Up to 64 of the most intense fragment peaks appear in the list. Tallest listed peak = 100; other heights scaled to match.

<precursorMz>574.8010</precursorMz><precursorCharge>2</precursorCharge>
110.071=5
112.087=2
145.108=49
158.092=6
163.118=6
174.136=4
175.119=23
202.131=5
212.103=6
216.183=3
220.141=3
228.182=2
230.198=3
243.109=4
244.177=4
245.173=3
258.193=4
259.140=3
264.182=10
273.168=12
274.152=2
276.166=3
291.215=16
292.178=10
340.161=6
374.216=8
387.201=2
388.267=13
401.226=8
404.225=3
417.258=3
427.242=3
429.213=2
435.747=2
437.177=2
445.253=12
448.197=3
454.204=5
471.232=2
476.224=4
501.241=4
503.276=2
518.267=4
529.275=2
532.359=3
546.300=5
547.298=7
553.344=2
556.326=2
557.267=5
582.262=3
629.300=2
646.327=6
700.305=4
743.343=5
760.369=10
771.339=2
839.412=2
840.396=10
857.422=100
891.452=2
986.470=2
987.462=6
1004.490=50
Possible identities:
#1 [+144.1021]-FPNQNQTR [99%]
Calculated monoisotopic mass: 1147.5856 Da
Explained intensity: 56%
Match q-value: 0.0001
Ion assignments: 112.087 immonium R-NH3, 145.108 cleaved tag, 158.092 y1-NH3, 175.119 y1, 212.103 internal-PN, 243.109 internal-NQ, 259.140 y2-NH3, 264.182 a1, 276.166 y2, 292.178 b1, 340.161 internal-PNQ, 387.201 y3-NH3, 404.225 y3, 429.213 y7²⁺, 454.204 internal-PNQN, 501.241 y4-NH3, 503.276 b3, 518.267 y4, 582.262 internal-PNQNQ, 629.300 y5-NH3, 646.327 y5, 743.343 y6-NH3, 760.369 y6, 839.412 y7-H2O, 840.396 y7-NH3, 857.422 y7

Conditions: Sample source (organism): Mus musculus. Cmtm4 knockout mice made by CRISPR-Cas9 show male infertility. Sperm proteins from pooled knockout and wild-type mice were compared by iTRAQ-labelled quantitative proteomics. The sample: material: sperm; itraq mix: Cmtm4 knockout and wild type. The enzyme used for digestion was trypsin. What were the spectra measured on? Q Exactive.